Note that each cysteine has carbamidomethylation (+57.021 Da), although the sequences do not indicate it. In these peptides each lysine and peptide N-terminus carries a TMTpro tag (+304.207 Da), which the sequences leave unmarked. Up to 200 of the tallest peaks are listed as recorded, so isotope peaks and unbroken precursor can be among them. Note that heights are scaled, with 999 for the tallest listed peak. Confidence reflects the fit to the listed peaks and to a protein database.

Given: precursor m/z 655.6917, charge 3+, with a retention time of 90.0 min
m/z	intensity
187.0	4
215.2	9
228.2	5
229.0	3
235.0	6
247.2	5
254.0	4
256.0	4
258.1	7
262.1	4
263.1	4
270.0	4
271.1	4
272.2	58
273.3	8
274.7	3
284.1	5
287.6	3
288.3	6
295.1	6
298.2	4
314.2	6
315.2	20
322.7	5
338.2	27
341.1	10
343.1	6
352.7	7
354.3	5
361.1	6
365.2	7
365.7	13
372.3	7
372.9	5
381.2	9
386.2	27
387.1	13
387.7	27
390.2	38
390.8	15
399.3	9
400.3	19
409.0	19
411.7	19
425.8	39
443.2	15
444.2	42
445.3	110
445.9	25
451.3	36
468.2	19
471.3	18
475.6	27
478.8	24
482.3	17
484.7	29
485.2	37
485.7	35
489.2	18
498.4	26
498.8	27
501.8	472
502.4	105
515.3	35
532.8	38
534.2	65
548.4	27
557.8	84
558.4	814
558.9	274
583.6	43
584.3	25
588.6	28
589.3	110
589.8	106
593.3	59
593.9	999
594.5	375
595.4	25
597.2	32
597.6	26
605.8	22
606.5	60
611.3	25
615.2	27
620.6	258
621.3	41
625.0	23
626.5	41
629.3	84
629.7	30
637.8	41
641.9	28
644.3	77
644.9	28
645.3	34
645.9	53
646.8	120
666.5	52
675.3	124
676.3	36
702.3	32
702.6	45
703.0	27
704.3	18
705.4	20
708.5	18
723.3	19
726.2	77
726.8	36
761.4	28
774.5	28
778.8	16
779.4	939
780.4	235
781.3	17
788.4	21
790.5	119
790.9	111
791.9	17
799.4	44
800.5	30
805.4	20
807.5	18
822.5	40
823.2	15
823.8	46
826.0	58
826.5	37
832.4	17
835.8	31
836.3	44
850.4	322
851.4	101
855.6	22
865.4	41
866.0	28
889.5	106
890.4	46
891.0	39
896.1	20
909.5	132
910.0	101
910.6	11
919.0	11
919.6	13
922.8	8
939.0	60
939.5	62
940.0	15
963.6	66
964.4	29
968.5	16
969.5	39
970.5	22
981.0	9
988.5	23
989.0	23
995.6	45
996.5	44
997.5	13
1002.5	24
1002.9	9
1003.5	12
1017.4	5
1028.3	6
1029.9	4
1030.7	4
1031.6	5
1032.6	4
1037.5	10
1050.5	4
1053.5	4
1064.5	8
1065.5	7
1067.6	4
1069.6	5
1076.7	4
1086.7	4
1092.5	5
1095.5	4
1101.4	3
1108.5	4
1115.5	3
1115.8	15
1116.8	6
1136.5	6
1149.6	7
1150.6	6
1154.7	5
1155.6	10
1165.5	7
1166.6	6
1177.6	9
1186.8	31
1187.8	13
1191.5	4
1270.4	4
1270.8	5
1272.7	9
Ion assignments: y2 = 338.2, y7 = 779.4, y8 = 850.4, y8++ = 425.8, y9 = 963.6, y12++ = 645.9, b4 = 675.3, b5 = 774.5, b6 = 889.5, b6++ = 445.3, b7 = 1002.5, b7++ = 501.8, b8++ = 558.4, b9 = 1186.8, b9++ = 593.9, y7-H2O = 761.4, a3 = 548.4, b4 M+1 = 676.3, y7 M+1 = 780.4, y8 M+1 = 851.4, b6 M+1 = 890.4, y9 M+1 = 964.4, b9 M+1 = 1187.8
First choice: GDVVVDLLAPDGTAYR
Probability: 90%
Mods: only the fixed ones | Elemental formula: C81[13C]7H142N20[15N]2O28 | Precursor mass error: -0.3 ppm | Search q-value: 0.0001 | Observed mass: 1964.053 Da

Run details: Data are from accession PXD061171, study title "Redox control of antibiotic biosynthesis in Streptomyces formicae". Sample source (organism): Streptomyces formicae. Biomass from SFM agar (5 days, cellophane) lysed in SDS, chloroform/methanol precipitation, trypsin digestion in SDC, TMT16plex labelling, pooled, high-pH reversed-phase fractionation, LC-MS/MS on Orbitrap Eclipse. Sample conditions: material: whole-cell biomass; medium: SFM agar; time: 5 days growth. The protein sample was treated with trypsin for digestion. Fragmentation: CID; instrument: Orbitrap Eclipse. Fragment tolerance: 0.5 m/z.